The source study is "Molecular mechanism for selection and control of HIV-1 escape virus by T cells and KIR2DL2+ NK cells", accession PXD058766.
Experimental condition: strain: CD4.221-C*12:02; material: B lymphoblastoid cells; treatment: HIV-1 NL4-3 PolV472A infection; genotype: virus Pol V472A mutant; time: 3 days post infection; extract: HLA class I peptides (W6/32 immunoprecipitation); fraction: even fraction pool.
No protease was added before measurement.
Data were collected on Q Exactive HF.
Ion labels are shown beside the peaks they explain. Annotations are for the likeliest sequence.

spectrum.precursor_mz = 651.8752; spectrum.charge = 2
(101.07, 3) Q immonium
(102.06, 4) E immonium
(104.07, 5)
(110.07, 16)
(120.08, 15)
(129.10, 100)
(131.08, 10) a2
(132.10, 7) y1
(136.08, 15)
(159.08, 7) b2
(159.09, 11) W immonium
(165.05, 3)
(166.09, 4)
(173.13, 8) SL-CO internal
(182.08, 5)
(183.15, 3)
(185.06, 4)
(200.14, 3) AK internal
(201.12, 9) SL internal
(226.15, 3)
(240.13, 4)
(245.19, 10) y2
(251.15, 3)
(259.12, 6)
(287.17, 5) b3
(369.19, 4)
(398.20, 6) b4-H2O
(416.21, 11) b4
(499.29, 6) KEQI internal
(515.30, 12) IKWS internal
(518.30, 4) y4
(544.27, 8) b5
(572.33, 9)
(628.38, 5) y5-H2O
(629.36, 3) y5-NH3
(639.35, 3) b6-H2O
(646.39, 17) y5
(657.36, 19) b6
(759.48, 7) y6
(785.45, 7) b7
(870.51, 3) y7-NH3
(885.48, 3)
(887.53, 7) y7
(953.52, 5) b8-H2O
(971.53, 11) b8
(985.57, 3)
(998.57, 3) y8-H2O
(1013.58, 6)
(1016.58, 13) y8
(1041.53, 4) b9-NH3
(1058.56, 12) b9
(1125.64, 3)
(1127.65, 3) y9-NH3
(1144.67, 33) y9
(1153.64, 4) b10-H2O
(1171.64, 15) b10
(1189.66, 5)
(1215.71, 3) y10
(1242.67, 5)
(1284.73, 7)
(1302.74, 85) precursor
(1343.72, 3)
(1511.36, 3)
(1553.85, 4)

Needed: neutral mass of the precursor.
1301.736 Da, calculated as (m/z − 1.00728) × 2.

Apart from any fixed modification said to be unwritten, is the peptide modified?
The answer is no.

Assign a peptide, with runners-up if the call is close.
SAKEQIKWSLL (very high)

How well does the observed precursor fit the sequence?
Since the calculated m/z is 651.8744, the error works out to +1.2 ppm.

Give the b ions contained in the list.
b2, b3, b4, b5, b6, b7, b8, b9 and b10.

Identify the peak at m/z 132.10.
m/z 132.10 is assigned as y1, that is, the last residue (L), charge 1+.